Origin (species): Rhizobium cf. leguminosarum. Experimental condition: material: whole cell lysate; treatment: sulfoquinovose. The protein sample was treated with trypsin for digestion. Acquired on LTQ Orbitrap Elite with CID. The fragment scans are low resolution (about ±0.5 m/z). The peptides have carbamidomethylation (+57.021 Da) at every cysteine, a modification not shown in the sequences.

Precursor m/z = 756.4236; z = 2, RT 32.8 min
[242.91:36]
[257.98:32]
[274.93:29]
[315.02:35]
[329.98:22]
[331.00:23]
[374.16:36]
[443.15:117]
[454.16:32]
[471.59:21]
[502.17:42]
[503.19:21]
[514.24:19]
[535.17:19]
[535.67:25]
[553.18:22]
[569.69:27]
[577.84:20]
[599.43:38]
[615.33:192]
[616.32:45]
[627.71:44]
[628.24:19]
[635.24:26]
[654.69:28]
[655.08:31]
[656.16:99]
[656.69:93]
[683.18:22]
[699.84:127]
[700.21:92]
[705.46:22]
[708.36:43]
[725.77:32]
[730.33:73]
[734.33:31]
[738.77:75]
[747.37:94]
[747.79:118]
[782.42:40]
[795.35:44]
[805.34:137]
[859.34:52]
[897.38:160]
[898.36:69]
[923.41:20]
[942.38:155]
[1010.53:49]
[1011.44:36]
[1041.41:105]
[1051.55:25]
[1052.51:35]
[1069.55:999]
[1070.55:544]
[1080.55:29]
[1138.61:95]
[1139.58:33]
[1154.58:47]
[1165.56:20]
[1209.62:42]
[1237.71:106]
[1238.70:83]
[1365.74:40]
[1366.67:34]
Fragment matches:
374.16: y3
502.17: y4
615.33: y5
730.33: y6
859.34: y7
1069.55: y9
599.43: y10^2+
656.16: y12^2+
699.84: y13^2+
315.02: b4
443.15: b5
782.42: b8
897.38: b9
1010.53: b10
1138.61: b11
1237.71: b12
1365.74: b13
1051.55: y9-18
1052.51: y9-17
1209.62: a12
747.37: prec-18^2+
616.32: y5 isotope
898.36: b9 isotope
1011.44: b10 isotope
1070.55: y9 isotope
1139.58: b11 isotope
1238.70: b12 isotope
1366.67: b13 isotope
Shortlist: {"ISGGKPLEDIQVQK": "very high, 99%"}
Formula: C66H114N18O22; Precursor mass error: -1.9 ppm; Explained intensity: 68%; Cleavages seen: 11 of 13; Neutral mass: 1510.833 Da